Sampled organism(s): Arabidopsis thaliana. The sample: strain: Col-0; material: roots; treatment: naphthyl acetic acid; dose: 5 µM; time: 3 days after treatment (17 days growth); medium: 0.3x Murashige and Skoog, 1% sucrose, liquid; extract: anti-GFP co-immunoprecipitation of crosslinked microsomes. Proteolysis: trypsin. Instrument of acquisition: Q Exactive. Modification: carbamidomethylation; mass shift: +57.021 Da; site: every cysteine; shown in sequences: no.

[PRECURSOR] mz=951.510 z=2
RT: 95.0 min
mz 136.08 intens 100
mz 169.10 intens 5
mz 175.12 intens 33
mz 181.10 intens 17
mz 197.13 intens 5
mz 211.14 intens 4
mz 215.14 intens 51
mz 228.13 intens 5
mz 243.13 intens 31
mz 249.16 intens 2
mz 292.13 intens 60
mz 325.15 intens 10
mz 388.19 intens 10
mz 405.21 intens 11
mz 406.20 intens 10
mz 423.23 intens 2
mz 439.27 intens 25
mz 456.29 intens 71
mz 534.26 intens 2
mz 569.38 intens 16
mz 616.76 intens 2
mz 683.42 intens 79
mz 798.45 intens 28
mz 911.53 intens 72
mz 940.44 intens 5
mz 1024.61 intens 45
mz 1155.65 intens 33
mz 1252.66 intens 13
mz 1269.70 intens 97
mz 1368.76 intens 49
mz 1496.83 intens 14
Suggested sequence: ELYQVNMILDNLPALR
Estimated confidence: 0.99
PTMs: none; Molecular formula: C85H140N22O25S; Theoretical neutral mass: 1901.0081 Da; Residues whose order the peaks leave open: E1-L2, P13-L15
Fragment matches:
136.08	imm(Y)
1269.70	y11
683.42	y6
911.53	y8
456.29	y4
292.13	internal YQ
215.14	a2
1368.76	y12
1024.61	y9
175.12	y1
1155.65	y10
243.13	b2
798.45	y7
439.27	y4-NH3
569.38	y5
1496.83	y13
1252.66	y11-NH3
405.21	internal LYQ
388.19	b3-H2O
406.20	b3
169.10	internal PA
228.13	internal QV
211.14	internal LP
534.26	b4